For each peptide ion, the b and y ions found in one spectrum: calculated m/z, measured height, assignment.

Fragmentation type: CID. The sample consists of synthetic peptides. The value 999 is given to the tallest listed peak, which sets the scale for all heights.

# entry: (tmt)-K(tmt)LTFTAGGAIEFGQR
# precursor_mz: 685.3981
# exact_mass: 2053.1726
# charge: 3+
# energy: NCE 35
294.218  156 b1++, 303.178  16 y2
350.760  250 b2++, 360.199  62 y3
401.284  812 b3++, 439.230  47 y8++
474.818  749 b4++, 503.259  484 y10++
507.267  968 y4, 525.342  874 b5++
553.783  31 y11++, 560.860  624 b6++
587.428  109 b1, 589.371  468 b7++
617.882  718 b8++, 627.317  16 y12++
636.310  343 y5, 653.400  843 b9++
700.512  78 b2, 709.942  468 b10++
749.394  312 y6, 774.464  999 b11++
801.560  78 b3, 820.431  187 y7
847.998  234 b12++, 876.508  78 b13++
877.453  468 y8, 934.474  999 y9
940.538  265 b14++, 948.628  874 b4
1005.511  609 y10, 1049.676  62 b5
1106.559  375 y11, 1120.713  47 b6
1177.734  16 b7, 1234.756  16 b8
1253.627  187 y12, 1305.793  47 b9
1354.675  94 y13, 1467.759  62 y14
$$$$

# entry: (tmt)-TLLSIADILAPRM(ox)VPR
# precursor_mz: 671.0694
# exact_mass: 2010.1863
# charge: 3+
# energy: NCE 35
272.172  26 y2, 331.218  52 b1
371.240  13 y3, 386.218  13 y6++
444.302  52 b2, 478.279  13 y8++
518.276  13 y4, 534.821  999 y9++
557.386  104 b3, 592.334  13 y10++
627.853  39 y11++, 644.418  130 b4
684.395  13 y12++, 727.911  65 y13++
747.466  52 b12++, 757.502  52 b5
771.429  26 y6, 784.453  78 y14++
820.984  39 b13++, 828.539  39 b6
840.995  91 y15++, 842.466  39 y7
870.518  91 b14++, 919.045  39 b15++
943.566  830 b7, 1056.650  52 b8
1169.734  13 b9, 1183.662  13 y10
1240.771  13 b10
$$$$

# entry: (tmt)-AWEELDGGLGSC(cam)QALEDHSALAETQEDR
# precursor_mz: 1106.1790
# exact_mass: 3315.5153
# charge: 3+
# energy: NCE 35
419.188  10 y3, 487.287  70 b2
547.247  50 y4, 560.267  20 y10++
616.329  100 b3, 648.295  300 y5
686.310  30 y12++, 745.372  160 b4
750.832  30 y13++, 777.337  180 y6
807.374  50 y14++, 842.892  90 y15++
848.374  390 y7, 858.456  140 b5
906.922  30 y16++, 961.458  310 y8
973.483  919 b6, 986.937  60 y17++
1030.504  100 b7, 1032.496  400 y9
1058.964  200 y19++, 1087.526  190 b8
1115.506  50 y20++, 1119.528  360 y10
1143.021  120 b19++, 1144.016  210 y21++
1172.527  999 y22++, 1178.539  260 b20++
1200.610  250 b9, 1230.041  80 y23++
1235.081  280 b21++, 1256.587  220 y11
1257.631  240 b10, 1270.600  220 b22++
1286.583  130 y24++, 1335.121  270 b23++
1344.663  100 b11, 1351.104  70 y25++
1371.614  230 y12, 1385.645  40 b24++
1415.625  40 y26++, 1449.674  30 b25++
1500.656  270 y13, 1504.694  60 b12
1508.665  130 y27++, 1514.196  90 b26++
1571.709  380 b27++, 1613.740  110 y14
1632.753  70 b13, 1684.777  60 y15
1703.790  70 b14, 1812.836  20 y16
1816.874  80 b15, 1945.916  80 b16
$$$$

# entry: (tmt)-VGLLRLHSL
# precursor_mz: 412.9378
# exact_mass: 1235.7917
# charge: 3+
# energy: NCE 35
132.102  20 y1, 219.134  100 y2
369.735  599 y6++, 384.768  70 b5++
386.260  20 b2, 441.310  70 b6++
499.344  40 b3, 509.840  999 b7++
553.356  260 b8++
$$$$

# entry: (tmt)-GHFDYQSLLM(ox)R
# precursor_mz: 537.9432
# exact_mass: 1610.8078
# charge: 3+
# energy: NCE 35
175.119  51 y1, 212.629  10 b2++
286.163  41 b3++, 322.154  61 y2
343.677  601 b4++, 382.210  31 y6++
424.251  285 b2, 425.208  438 b5++
435.238  204 y3, 463.742  71 y7++
489.238  999 b6++, 521.255  61 y8++
548.323  153 y4, 571.319  153 b3
589.296  92 b8++, 594.790  82 y9++
635.354  683 y5, 645.838  31 b9++
663.319  20 y10++, 686.346  184 b4
719.355  122 b10++, 763.413  224 y6
849.409  102 b5, 926.476  122 y7
977.468  20 b6, 1041.503  41 y8
$$$$